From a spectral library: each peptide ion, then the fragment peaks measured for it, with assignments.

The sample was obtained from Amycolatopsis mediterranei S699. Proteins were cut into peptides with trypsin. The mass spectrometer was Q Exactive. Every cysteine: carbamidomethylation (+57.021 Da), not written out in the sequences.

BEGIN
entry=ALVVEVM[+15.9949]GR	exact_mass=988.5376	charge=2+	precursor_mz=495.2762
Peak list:
70.066; 116
72.081; 701 = imm. V
84.045; 74 = imm. E-H2O
84.081; 42
86.097; 575 = imm. L/I
101.071; 38
102.055; 41 = imm. E
110.072; 55
120.081; 75
129.102; 100
136.076; 36
157.133; 848 = a2
171.149; 312 = internal VV-CO
175.119; 84 = y1
185.128; 1000 = b2
185.164; 59 = internal LV-CO
199.144; 149 = internal VV
201.124; 38 = internal VE-CO
208.419; 35
213.159; 41 = internal LV
229.119; 59 = internal VE
232.140; 90 = y2
239.174; 101
284.196; 318 = b3
328.187; 31 = internal VVE
379.172; 67 = y3
414.245; 117 = y4-CH4SO
457.249; 36
478.243; 225 = y4
543.288; 293 = y5-CH4SO
607.285; 589 = y5
609.284; 35
621.240; 39
642.357; 528 = y6-CH4SO
671.367; 35
673.320; 32
706.355; 673 = y6
708.349; 37
741.424; 344 = y7-CH4SO
805.424; 280 = y7
END
Confidence in the match: confident, 99%

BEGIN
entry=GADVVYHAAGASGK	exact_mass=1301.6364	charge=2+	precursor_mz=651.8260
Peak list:
110.071; 521 = imm. H
129.066; 78 = b2
129.102; 89 = y1-H2O
133.061; 103
147.113; 79 = y1
175.118; 129
187.107; 68 = y2-NH3
204.134; 81 = y2
209.139; 127
237.134; 191
244.092; 383 = b3
249.097; 88
291.166; 81 = y3
315.166; 212 = a4
343.160; 252 = b4
363.140; 155
381.150; 625
419.223; 71 = y5
480.220; 166
490.259; 122 = y6
530.785; 87
531.271; 736
561.299; 145 = y7
562.302; 162
586.294; 134
586.789; 160
588.296; 67
595.313; 142
609.261; 76
635.295; 82
696.367; 271
698.354; 158 = y8
699.363; 180
807.395; 78
825.409; 1000
861.420; 183 = y9
862.422; 338
924.476; 817
961.491; 191
1061.538; 220
END
Confidence in the match: confident, 99%

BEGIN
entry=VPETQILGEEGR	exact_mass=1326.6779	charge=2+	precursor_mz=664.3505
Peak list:
101.071; 85 = imm. Q
102.055; 57 = imm. E
110.071; 56
129.102; 101
169.133; 248 = a2
171.148; 56
175.119; 96 = y1
178.054; 451
187.144; 346
197.128; 270 = b2
199.107; 124 = internal PE-CO
201.123; 59
208.945; 211
210.026; 212
215.138; 63
227.101; 391 = internal PE
230.114; 66 = internal TQ
232.140; 197 = y2
272.171; 106
326.171; 78 = b3
328.150; 202 = internal PET
456.209; 207 = internal PETQ
517.266; 69
547.247; 712 = y5
551.284; 61
555.276; 69 = b5
569.294; 255 = internal PETQI
605.806; 222 = y11-H2O(2+)
614.812; 1000 = y11(2+)
655.339; 84 = p-H2O(2+)
660.331; 802 = y6
773.411; 480 = y7
888.920; 83
901.469; 385 = y8
1002.526; 743 = y9
1003.513; 111
1131.556; 460 = y10
1228.614; 110 = y11
END
Confidence in the match: fairly confident, 90%

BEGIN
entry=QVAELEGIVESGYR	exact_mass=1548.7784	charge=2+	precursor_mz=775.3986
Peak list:
136.075; 36 = imm. Y
155.117; 35
175.118; 110 = y1
178.053; 83
182.129; 219
183.112; 275
200.139; 720 = a2
201.087; 381 = internal AE
210.123; 207 = b2-H2O
211.107; 41 = b2-NH3
228.134; 364 = b2
242.149; 39
243.134; 67 = internal EL
254.149; 37
281.161; 121 = b3-H2O
282.143; 190 = b3-NH3
299.170; 155 = b3
300.154; 103 = internal VAE
314.171; 94 = internal AEL
395.203; 72 = y3
410.201; 137 = b4-H2O
411.185; 341 = b4-NH3
428.212; 138 = b4
482.232; 256 = y4
523.287; 67 = b5-H2O
524.268; 84 = b5-NH3
611.279; 199 = y5
652.327; 37 = b6-H2O
653.320; 39
710.345; 564 = y6
757.383; 70
766.391; 641 = p-H2O(2+)
823.428; 177 = y7
880.450; 1000 = y8
991.480; 85 = y9-H2O
1009.494; 870 = y9
1122.575; 518 = y10
1233.599; 36 = y11-H2O
1251.622; 325 = y11
1322.656; 986 = y12
END
Confidence in the match: confident, 99%